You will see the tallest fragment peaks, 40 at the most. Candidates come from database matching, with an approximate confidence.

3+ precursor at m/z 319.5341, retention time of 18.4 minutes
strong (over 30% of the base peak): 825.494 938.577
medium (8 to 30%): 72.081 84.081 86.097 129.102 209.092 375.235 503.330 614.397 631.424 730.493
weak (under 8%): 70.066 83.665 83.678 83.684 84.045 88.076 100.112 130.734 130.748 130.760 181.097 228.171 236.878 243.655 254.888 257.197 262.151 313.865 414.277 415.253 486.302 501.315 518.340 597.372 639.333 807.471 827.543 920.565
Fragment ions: 825.49 is b7, 631.42 is y5, 72.08 is imm V, 614.40 is y5-NH3, 375.24 is y3, 84.08 is imm K-NH3, 503.33 is y4, 86.10 is imm L/I, 730.49 is y6, 209.09 is b2-H2O, 827.54 is y7, 70.07 is imm P, 84.05 is imm E-H2O, 486.30 is y4-NH3, 257.20 is KK internal, 243.66 is y4-NH3++, 414.28 is y7++, 228.17 is VK internal
Leading candidate: EPVKKSRL - 0.99
PTMs: none
Chemical formula: C42H77N13O12
Explained intensity: 50%
Backbone bonds with an ion: 6 of 7
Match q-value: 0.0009
Protein match: G1/S-specific cyclin-D1 (CCND1, P24385)
Organism: Homo sapiens
Order not shown by the fragments: S6-R7

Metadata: The specimen is from Homo sapiens. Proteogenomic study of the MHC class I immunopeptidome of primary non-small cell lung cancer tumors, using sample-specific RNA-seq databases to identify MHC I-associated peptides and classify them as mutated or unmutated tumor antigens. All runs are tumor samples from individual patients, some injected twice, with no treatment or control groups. Experimental condition: material: lung tumor tissue; clinical group: non-small cell lung carcinoma; extract: MHC class I immunoprecipitation (W6/32), eluted peptides. The peptides were measured without protease digestion. Measured on orbitrap.